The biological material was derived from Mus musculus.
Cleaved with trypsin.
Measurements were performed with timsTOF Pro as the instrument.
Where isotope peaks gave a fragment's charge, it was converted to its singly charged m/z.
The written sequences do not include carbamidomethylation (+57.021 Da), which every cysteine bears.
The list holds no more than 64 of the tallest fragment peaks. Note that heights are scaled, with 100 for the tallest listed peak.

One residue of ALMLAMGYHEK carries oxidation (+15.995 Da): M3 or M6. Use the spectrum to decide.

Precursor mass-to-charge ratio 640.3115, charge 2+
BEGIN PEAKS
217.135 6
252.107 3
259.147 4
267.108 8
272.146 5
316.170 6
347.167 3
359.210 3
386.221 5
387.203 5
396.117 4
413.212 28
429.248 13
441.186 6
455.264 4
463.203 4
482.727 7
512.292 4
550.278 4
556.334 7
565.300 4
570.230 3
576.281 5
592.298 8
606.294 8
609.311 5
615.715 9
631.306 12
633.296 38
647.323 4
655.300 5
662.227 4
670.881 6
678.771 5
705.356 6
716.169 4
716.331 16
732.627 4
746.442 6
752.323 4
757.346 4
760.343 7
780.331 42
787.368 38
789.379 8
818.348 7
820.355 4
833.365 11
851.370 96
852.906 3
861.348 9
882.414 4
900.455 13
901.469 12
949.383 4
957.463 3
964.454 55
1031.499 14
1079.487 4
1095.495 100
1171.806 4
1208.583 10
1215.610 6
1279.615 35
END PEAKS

site: M6 | peptide: ALMLAM(ox)GYHEK. Agreement with y6 at 780.331, y7 at 851.370 and y8 at 964.454 is found for M6 but not for M3.

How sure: 99%
Fragment matches: 1095.50 = y9, 851.37 = y7, 964.45 = y8, 780.33 = y6, 787.37 = y7-CH4SO, 633.30 = y5, 1279.62 = parent, 413.21 = y3, 716.33 = y6-CH4SO, 1031.50 = y9-CH4SO, 429.25 = b4, 900.46 = y8-CH4SO, 631.31 = parent-H2O 2+, 833.37 = y7-H2O, 1208.58 = y10, 267.11 = HE internal, 482.73 = y8 2+, 316.17 = b3, 576.28 = y4, 463.20 = MLAM(ox) internal, 647.32 = b6